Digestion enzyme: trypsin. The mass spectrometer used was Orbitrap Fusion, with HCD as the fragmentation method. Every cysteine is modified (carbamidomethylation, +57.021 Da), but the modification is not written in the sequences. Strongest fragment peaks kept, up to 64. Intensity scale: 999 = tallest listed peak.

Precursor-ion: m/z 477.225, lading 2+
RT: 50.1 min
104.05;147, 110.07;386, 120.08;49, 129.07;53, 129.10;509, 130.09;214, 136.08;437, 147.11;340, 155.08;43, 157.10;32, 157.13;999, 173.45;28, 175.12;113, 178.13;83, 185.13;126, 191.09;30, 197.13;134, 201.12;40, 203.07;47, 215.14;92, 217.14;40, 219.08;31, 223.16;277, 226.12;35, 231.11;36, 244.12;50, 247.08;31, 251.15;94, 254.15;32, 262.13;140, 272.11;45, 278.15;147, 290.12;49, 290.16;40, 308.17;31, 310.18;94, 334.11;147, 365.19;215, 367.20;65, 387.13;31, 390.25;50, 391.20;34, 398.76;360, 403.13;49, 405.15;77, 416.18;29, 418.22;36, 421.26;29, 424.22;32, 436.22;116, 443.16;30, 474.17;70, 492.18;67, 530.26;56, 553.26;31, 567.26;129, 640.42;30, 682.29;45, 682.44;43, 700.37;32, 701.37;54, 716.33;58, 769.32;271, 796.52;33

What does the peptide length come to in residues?
The peptide is 9 residues long.

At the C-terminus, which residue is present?
K, that is, lysine.

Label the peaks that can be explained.
  104.05 immonium M
  129.10 y1-H2O
  130.09 y1-NH3
  147.11 y1
  157.13 a2
  185.13 b2
  254.15 b3-H2O
  272.11 internal MAS-H2O
  278.15 y2
  290.12 internal MAS
  334.11 internal SDM
  365.19 y3
  405.15 internal SDMA
  418.22 y4-H2O
  436.22 y4
  567.26 y5
  682.29 y6
  769.32 y7

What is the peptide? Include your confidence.
AISDMASMK
Certainty: high
Looks chimeric with: HIGIYGYK (2+, m/z 475.76): b2 251.15, b3 308.17, y2 310.18, y3 367.20, b4 421.26, y4 530.26, y6 700.37